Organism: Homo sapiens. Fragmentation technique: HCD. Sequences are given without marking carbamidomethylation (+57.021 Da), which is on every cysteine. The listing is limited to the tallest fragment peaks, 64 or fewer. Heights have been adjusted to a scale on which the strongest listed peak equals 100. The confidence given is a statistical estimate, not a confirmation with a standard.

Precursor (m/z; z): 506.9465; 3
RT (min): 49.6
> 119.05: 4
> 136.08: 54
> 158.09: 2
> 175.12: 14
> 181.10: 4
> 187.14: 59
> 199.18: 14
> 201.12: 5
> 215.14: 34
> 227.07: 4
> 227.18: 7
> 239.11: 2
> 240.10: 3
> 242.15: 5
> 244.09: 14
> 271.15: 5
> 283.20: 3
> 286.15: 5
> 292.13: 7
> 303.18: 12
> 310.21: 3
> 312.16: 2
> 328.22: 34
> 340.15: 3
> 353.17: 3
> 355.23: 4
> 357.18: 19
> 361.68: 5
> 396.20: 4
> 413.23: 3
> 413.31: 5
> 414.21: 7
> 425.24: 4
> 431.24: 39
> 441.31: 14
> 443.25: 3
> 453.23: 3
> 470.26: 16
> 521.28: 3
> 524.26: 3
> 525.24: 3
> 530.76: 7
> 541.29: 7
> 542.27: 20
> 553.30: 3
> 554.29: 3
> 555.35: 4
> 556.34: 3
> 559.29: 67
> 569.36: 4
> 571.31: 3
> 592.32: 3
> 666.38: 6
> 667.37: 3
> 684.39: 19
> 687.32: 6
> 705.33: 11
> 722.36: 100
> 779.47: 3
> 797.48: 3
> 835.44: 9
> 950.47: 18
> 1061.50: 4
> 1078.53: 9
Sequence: TLLIQDIYQQQR (almost certain, 99%)
PTMs: none; Molecular formula: C67H111N19O21; Matched intensity: 89%; Bonds covered: 10 of 11; Measured neutral mass: 1517.818 Da; Order not fixed by the main ion series: T1-L2
Fragment annotation:
722.36 → y5
559.29 → y4
187.14 → a2
136.08 → imm. Y
431.24 → y3
215.14 → b2
328.22 → b3
542.27 → y4-NH3
684.39 → b6
357.18 → internal-IQD
950.47 → y7
470.26 → internal-LIQD
175.12 → y1
244.09 → internal-QD
441.31 → b4
199.18 → internal-LL-CO
303.18 → y2
705.33 → y5-NH3
1078.53 → y8
835.44 → y6
227.18 → internal-LL
530.76 → y8-H2O++
414.21 → y3-NH3
541.29 → y4-H2O
292.13 → internal-YQ
666.38 → b6-H2O
413.31 → a4
242.15 → internal-IQ
361.68 → y5++
286.15 → y2-NH3
355.23 → internal-LIQ
1061.50 → y8-NH3
569.36 → b5
413.23 → y3-H2O
310.21 → b3-H2O
797.48 → b7
353.17 → y5-NH3++
779.47 → b7-H2O
158.09 → y1-NH3